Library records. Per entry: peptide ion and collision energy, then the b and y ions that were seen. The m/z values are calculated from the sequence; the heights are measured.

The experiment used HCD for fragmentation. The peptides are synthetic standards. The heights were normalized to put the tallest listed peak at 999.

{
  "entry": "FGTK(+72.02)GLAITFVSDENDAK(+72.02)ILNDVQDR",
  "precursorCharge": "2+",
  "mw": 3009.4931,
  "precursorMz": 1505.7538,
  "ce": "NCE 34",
  "peaks": [[175.119,718,"y1"],[205.097,61,"b2"],[290.146,177,"y2"],[418.204,335,"y3"],[506.261,121,"b4"],[517.273,954,"y4"],[563.282,94,"b5"],[632.300,315,"y5"],[676.366,140,"b6"],[746.343,580,"y6"],[747.404,259,"b7"],[859.427,999,"y7"],[961.535,72,"b9"],[972.511,707,"y8"],[1172.627,252,"y9"],[1243.664,693,"y10"],[1358.691,163,"y11"],[1472.734,197,"y12"],[1601.777,224,"y13"],[1716.803,120,"y14"],[1803.836,507,"y15"],[1902.904,248,"y16"]]
}

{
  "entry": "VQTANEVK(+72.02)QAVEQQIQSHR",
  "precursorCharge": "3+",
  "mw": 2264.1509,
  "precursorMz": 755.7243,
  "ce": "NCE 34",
  "peaks": [[175.119,337,"y1"],[228.134,738,"b2"],[312.178,150,"y2"],[329.182,394,"b3"],[384.709,24,"y6^2+"],[399.210,349,"y3"],[400.219,181,"b4"],[513.260,86,"y8^2+"],[527.268,480,"y4"],[562.794,63,"y9^2+"],[598.313,81,"y10^2+"],[640.353,340,"y5"],[643.305,38,"b6"],[662.342,55,"y11^2+"],[742.373,145,"b7"],[762.400,204,"y12^2+"],[768.411,371,"y6"],[811.934,131,"y13^2+"],[813.410,39,"b14^2+"],[876.455,63,"y14^2+"],[896.470,526,"y7"],[933.477,127,"y15^2+"],[933.981,89,"b16^2+"],[968.995,111,"y16^2+"],[1019.519,273,"y17^2+"],[1025.512,999,"y8"],[1124.581,672,"y9"],[1195.618,726,"y10"],[1323.676,565,"y11"],[1523.792,345,"y12"],[1622.861,78,"y13"]]
}

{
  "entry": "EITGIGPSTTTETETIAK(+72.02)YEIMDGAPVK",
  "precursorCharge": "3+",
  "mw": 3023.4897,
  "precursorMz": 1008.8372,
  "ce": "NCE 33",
  "peaks": [[147.113,267,"y1"],[243.134,106,"b2"],[246.181,67,"y2"],[343.234,999,"y3"],[401.203,289,"b4"],[414.271,157,"y4"],[471.293,442,"y5"],[514.287,193,"b5"],[571.309,44,"b6"],[586.320,268,"y6"],[717.360,254,"y7"],[830.444,308,"y8"],[959.487,418,"y9"],[1058.536,51,"b11"],[1122.550,763,"y10"],[1187.579,79,"b12"],[1322.666,274,"y11"],[1393.703,389,"y12"]]
}

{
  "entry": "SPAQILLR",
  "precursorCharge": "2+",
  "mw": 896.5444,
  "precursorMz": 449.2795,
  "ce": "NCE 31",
  "peaks": [[175.119,771,"y1"],[185.092,465,"b2"],[256.129,128,"b3"],[288.203,210,"y2"],[384.188,150,"b4"],[401.287,469,"y3"],[405.763,733,"y7^2+"],[514.371,585,"y4"],[610.356,5,"b6"],[642.430,511,"y5"],[713.467,999,"y6"],[723.440,26,"b7"],[810.520,152,"y7"]]
}

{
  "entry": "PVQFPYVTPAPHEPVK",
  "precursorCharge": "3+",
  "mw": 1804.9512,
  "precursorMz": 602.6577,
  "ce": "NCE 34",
  "peaks": [[147.113,342,"y1"],[197.128,332,"b2"],[325.187,519,"b3"],[343.234,308,"y3"],[353.698,233,"y6^2+"],[389.216,130,"y7^2+"],[437.743,157,"y8^2+"],[472.255,490,"b4"],[569.308,251,"b5"],[609.336,106,"y5"],[706.388,885,"y6"],[732.370,507,"b13^2+"],[732.372,507,"b6"],[777.425,159,"y7"],[831.440,208,"b7"],[874.478,999,"y8"],[932.488,78,"b8"],[975.526,384,"y9"],[1074.594,104,"y10"],[1334.689,96,"b12"],[1334.710,96,"y12"]]
}